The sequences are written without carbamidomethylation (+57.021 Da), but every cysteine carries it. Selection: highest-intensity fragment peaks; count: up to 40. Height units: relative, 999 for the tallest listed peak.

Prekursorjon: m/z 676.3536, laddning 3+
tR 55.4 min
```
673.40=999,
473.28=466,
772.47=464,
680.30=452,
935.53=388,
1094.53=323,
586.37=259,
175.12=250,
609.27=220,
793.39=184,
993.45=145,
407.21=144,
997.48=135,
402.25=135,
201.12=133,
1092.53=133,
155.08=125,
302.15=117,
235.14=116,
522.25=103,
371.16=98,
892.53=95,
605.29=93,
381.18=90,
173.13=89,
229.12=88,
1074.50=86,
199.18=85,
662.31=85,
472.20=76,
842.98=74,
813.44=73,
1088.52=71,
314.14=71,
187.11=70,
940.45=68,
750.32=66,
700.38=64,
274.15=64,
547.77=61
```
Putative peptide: TSGYLTGPTDVYVSLAQVR, confident, 99%
PTMs: none
Precursor mass error: +0.9 ppm
Share of listed intensity explained: 60%
Cleavages seen: 8 of 18
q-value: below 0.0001
Protein match: Transcription termination factor Rho (rho, Q0RD98)
Residues: 435-453
Identified fragments:
```
673.40=999 [y6],
473.28=466 [y4],
772.47=464 [y7],
680.30=452 [?],
935.53=388 [y8],
1094.53=323 [?],
586.37=259 [y5],
175.12=250 [y1],
609.27=220 [?],
793.39=184 [?],
993.45=145 [b10],
407.21=144 [?],
997.48=135 [?],
402.25=135 [y3],
201.12=133 [internal-SL],
1092.53=133 [b11],
155.08=125 [internal-GP],
302.15=117 [?],
235.14=116 [?],
522.25=103 [?],
371.16=98 [internal-GPTD],
892.53=95 [?],
605.29=93 [b6-H2O],
381.18=90 [?],
173.13=89 [internal-SL-CO],
229.12=88 [?],
1074.50=86 [b11-H2O],
199.18=85 [?],
662.31=85 [b7-H2O],
472.20=76 [?],
842.98=74 [?],
813.44=73 [?],
1088.52=71 [?],
314.14=71 [internal-PTD],
187.11=70 [internal-VS],
940.45=68 [?],
750.32=66 [?],
700.38=64 [?],
274.15=64 [?],
547.77=61 [?]
```
Likely interfering peptide: FGVTANCIAPGFIASDMTR [z=3] - y3 407.21, y5 609.27, y6 680.30, b7 750.32, y7 793.39, y8 940.45, y9 997.48, b11 1088.52, y10 1094.53

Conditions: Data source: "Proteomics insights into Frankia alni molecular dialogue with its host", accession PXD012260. The origin of the sample is Frankia alni ACN14a. Sample details: strain: ACN14a. Digestion protease: trypsin. The mass spectrometer used for acquisition was Q Exactive.